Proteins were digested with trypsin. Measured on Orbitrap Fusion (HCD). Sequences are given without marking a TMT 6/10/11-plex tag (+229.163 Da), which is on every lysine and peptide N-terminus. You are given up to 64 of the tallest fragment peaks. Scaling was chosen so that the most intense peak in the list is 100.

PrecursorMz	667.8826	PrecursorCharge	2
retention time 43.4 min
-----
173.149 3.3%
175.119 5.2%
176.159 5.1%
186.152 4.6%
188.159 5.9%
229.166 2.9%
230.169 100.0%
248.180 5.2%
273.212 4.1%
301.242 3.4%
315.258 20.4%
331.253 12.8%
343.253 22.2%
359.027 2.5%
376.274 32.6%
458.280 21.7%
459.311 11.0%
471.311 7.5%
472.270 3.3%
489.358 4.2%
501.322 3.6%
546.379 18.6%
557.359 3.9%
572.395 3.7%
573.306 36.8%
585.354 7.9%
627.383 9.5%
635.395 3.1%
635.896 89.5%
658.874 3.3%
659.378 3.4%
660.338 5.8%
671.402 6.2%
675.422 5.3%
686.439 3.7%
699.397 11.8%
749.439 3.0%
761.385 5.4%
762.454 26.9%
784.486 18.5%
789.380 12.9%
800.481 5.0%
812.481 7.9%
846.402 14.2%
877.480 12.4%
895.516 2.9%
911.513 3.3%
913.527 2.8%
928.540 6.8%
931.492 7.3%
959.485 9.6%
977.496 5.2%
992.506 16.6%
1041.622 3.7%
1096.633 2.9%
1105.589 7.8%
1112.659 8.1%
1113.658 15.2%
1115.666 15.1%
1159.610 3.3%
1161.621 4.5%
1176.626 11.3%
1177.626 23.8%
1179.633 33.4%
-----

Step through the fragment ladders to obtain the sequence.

Precursor at m/z 667.8826 and 2+, hence neutral mass 1333.751 Da.

y ladder (C-terminus first), start = water + proton (19.018):
y1 376.274: +357.256 = K(+229.16)
y2 489.358: +113.084 = L/I
y3 546.379: +57.021 = G
y4 675.422: +129.043 = E
y5 762.454: +87.032 = S
y6 877.480: +115.026 = D
y7 992.506: +115.026 = D
From the final y ion to the whole peptide (MH+): 342.25 = L/I with the terminal +229.16

For the b series, read from the N-terminus and start from a proton (1.007):
b1 343.253: +342.246 = L/I with the terminal +229.16
b2 458.280: +115.027 = D
b3 573.306: +115.026 = D
b4 660.338: +87.032 = S
b5 789.380: +129.042 = E
b6 846.402: +57.022 = G
b7 959.485: +113.083 = L/I
Last b ion to MH+ minus water: 357.26 = K(+229.16)

The match is the peptide IDDSEGLK. Its calculated mass is 1333.749 Da. These steps cannot tell L from I.

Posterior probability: 0.99
Matched peaks: 230.169 (intact tag), 573.306 (b3+), 376.274 (y1+), 762.454 (y5+), 343.253 (b1+), 458.280 (b2+), 315.258 (a1+), 546.379 (y3+), 992.506 (y7+), 846.402 (b6+), 789.380 (b5+), 877.480 (y6+), 959.485 (b7+), 931.492 (a7+), 660.338 (b4+), 761.385 (a5+), 675.422 (y4+), 489.358 (y2+), 659.378 (parent-H2O++ iso1), 658.874 (parent-H2O++)